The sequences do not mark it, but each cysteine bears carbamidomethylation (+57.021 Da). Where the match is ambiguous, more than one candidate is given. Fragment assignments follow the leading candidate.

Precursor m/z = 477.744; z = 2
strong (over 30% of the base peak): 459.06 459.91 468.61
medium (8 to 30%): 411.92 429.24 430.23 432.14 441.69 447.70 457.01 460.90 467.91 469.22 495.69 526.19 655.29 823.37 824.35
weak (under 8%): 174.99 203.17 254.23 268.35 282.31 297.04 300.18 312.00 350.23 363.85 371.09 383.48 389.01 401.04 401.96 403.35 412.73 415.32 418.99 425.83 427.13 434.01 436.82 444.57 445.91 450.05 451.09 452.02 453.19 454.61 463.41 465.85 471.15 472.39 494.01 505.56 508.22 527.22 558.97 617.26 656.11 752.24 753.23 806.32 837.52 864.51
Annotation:
203.17 y2 +AL
429.24 y4 +PE
655.29 y6 +PE
300.18 b3 +EVA
526.19 b5 +PE
752.24 b7 +PE
823.37 b8 +A
508.22 b5-H2O
468.61 prec-H2O++
527.22 b5 M+1
656.11 y6 M+1
824.35 b8 M+1
Rank 1: EVAPEPEAL
Confidence in the match: 98%
PTMs: none
Molecular formula: C42H67N9O16
Share of listed intensity explained: 28%
Cleavages seen: 4 of 8
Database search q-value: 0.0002
Protein: CPBP family intramembrane metalloprotease (B2M23_04995, A0AAC9QSN1)
Species: Eubacterium limosum
Precursor neutral mass: 953.473 Da
Residues whose order the peaks leave open: E1-A3, P4-E5, P6-E7

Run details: The sample under study is from Eubacterium limosum. Protein cleavage by trypsin. The instrument was Orbitrap Fusion. MS2 resolution: low (0.5 m/z tolerance).